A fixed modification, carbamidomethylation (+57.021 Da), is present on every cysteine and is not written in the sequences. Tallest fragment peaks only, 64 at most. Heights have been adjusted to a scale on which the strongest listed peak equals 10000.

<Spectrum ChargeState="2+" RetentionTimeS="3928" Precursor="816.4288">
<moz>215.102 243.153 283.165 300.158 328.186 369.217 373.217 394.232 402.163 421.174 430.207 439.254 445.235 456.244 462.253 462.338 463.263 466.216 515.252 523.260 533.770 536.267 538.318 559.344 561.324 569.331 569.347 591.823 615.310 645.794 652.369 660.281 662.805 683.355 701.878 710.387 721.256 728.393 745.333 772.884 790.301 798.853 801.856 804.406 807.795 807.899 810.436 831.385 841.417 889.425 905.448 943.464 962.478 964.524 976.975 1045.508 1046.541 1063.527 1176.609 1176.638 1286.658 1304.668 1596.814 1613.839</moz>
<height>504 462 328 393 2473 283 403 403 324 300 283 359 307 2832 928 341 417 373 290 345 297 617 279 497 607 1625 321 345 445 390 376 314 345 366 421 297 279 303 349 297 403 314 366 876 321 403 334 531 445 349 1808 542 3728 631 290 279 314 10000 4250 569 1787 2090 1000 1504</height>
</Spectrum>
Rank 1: DVLQITGTENVDISK 0.99
Modifications: none | Monoisotopic mass: 1630.8414 Da | Precursor mass error: +1.0 ppm | Explained intensity: 65% | Backbone bonds with an ion: 9 of 14 | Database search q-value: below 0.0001 | Measured neutral mass: 1630.843 Da
Labelled peaks:
1063.527  y10
1176.609  y11
962.478  y9
456.244  b4
328.186  b3
1304.668  y12
905.448  y8
1286.658  y12-H2O
569.331  b5
462.253  y4
804.406  y7
561.324  y5
215.102  b2
652.369  b6-H2O
523.260  y10-H2O²⁺
810.436  b8-H2O
402.163  GTEN internal
1045.508  y10-H2O

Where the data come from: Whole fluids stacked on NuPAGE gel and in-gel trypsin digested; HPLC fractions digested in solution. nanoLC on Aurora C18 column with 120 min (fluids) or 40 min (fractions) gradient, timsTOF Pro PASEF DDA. Proteins were proteolysed with trypsin. Recorded on timsTOF Pro.